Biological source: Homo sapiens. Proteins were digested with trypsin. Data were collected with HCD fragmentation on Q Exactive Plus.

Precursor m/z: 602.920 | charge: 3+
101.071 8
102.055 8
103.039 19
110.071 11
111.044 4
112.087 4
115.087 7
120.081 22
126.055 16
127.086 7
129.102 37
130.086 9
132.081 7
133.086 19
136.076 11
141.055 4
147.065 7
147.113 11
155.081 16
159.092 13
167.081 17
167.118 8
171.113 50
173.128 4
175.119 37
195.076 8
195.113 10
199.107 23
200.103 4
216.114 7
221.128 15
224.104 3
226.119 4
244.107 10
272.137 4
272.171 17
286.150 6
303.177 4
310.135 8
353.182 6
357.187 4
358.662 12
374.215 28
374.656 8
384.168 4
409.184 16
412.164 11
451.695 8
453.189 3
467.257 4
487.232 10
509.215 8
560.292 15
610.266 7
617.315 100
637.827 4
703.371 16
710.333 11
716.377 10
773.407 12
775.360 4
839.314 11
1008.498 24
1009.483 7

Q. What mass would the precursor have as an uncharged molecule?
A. 1805.738 Da, calculated as (m/z − 1.00728) × 3.

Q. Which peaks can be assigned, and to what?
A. 175.119 (y1), 303.177 (y2), 374.215 (y3), 560.292 (y4), 617.315 (y5), 716.377 (y6), 773.407 (y7), 199.107 (b2), 353.182 (b4), 610.266 (b6), 286.150 (y2-17), 357.187 (y3-17), 272.137 (y4-17^2), 839.314 (b8-98), 171.113 (a2), 127.086 (internal PG-28), 155.081 (internal PG), 167.118 (internal PP-28), 195.113 (internal PP), 200.103 (internal AQ), 216.114 (internal GW-28), 244.107 (internal GW), 412.164 (internal PGPC[Carbamidomethyl]), 509.215 (internal PPGPC[Carbamidomethyl]), 101.071 (imm Q), 112.087 (imm R-17), 159.092 (imm W)

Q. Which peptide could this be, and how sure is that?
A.
#1 TPPGPC[Carbamidomethyl]C[Carbamidomethyl]S[Phospho]PGVGWAQR | 99%

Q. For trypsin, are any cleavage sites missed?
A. No site was missed.